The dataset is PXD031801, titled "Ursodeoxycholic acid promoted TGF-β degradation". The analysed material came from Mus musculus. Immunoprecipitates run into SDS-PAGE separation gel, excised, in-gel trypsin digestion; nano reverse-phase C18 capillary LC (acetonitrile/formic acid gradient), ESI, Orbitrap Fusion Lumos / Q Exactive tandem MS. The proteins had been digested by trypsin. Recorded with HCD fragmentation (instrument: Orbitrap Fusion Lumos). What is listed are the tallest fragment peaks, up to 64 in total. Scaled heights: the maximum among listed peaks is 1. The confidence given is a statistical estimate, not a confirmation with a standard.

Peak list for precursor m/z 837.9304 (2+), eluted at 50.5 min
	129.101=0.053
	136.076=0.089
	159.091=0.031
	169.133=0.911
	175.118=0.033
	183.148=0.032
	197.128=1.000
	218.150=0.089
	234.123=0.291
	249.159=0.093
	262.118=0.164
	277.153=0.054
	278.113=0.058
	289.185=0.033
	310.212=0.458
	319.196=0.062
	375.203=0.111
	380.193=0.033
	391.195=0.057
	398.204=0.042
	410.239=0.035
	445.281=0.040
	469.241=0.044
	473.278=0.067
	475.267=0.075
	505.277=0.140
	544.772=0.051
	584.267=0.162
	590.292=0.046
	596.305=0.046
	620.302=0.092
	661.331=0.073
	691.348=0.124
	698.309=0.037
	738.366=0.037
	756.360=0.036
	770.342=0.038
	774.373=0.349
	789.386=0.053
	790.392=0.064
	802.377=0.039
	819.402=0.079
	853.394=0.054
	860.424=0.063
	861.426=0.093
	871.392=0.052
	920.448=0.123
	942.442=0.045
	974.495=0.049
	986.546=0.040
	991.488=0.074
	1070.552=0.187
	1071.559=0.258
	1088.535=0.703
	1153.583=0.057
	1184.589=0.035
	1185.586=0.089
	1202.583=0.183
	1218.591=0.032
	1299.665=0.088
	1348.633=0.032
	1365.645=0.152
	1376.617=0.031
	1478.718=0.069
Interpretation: (+26)-AVIYNPATQADWTAK
Confidence: 85%
Alternative assignments: nothing close
PTMs: an acetaldehyde adduct on the N-terminus
Explained intensity: 65%
Bonds covered: 12 of 14
Organism: Mus musculus
Precursor neutral mass: 1673.846 Da
Stretches of unproven order: A1-V2, A14-K15
Explained peaks: y2 218.150, y3 319.196, y4 505.277, y5 620.302, y6 691.348, y7 819.402, y8 920.448, y9 991.488, y10 1088.535, y10++ 544.772, y11 1202.583, y12 1365.645, y13 1478.718, b2 197.128, b3 310.212, b4 473.278, y1-H2O 129.101, y7-NH3 802.377, y12-NH3 1348.633, a2 169.133, a4 445.281, int. IY-CO 249.159, int. IY 277.153, int. YN 278.113, int. IYN 391.195, int. PATQ 398.204, int. PATQA 469.241, int. PATQAD 584.267, imm. Y 136.076, imm. W 159.091